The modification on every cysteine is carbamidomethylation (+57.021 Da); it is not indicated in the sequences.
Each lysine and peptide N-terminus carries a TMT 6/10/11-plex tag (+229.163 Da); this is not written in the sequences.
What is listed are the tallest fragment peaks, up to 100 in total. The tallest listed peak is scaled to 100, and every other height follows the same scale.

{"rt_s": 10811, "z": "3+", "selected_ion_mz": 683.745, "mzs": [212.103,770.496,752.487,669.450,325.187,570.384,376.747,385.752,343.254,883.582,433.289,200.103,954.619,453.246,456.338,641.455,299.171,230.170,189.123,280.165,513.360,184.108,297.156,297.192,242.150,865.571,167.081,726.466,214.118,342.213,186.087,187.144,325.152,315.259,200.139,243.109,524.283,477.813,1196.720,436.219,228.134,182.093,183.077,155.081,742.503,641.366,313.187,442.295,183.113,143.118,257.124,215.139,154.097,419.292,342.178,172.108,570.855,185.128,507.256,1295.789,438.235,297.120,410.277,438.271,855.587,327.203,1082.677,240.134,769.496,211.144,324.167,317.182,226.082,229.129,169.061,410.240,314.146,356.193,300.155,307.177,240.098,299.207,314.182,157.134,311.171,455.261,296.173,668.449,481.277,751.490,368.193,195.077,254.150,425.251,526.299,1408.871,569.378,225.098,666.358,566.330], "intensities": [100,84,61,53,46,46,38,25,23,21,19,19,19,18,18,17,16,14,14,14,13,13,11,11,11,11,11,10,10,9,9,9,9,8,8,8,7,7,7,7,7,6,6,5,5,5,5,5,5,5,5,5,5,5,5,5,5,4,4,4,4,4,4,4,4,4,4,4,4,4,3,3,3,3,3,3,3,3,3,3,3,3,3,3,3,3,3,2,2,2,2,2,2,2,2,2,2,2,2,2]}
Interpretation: LLGGVTIAQGGVLPNIQAV, probability 0.99
Mods: only the fixed ones; Chemical formula: C90[13C]4H162N23[15N]O26; Calculated mass: 2048.2197 Da; Bond coverage: 14 of 18; Precursor neutral mass: 2048.213 Da; Termini: one end was not made by the enzyme
Interpreted peaks:
| m/z | ion |
|---|---|
| 189.12 | y2 |
| 214.12 | int(GGV) |
| 228.13 | int(LGG) |
| 230.17 | intact tag |
| 243.11 | int(QGG) |
| 257.12 | int(AQG) |
| 299.17 | y3-18 |
| 300.16 | y3-17 |
| 313.19 | int(IAQ) |
| 314.15 | int(AQGG) |
| 315.26 | a1 |
| 317.18 | y3 |
| 325.19 | int(LPN) |
| 327.20 | int(LGGV) |
| 342.18 | int(QGGV) |
| 343.25 | b1 |
| 356.19 | int(NIQ) |
| 438.27 | int(LPNI) |
| 453.25 | int(PNIQ) |
| 456.34 | b2 |
| 513.36 | b3 |
| 524.28 | int(PNIQA) |
| 570.38 | b4 |
| 641.37 | y6 |
| 641.46 | a5 |
| 669.45 | b5 |
| 742.50 | a6 |
| 752.49 | b6-18 |
| 770.50 | b6 |
| 855.59 | a7 |
| 865.57 | b7-18 |
| 883.58 | b7 |
| 954.62 | b8 |
| 1082.68 | b9 |
| 1196.72 | b11 |
| 1295.79 | b12 |
| 1408.87 | b13 |

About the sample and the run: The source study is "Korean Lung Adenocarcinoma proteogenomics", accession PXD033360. Sampled organism(s): Homo sapiens. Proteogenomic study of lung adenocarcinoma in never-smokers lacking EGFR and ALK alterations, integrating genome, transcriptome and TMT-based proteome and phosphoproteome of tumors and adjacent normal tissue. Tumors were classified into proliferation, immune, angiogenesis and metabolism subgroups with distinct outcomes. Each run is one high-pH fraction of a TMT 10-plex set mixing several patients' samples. Recorded for this sample: material: lung tissue; clinical group: never-smoker lung adenocarcinoma without EGFR or ALK alteration; extract: tryptic peptides, high-pH reversed-phase fraction, global proteome; fraction: 1. Proteins were digested with trypsin. Data were collected with HCD fragmentation on Q Exactive.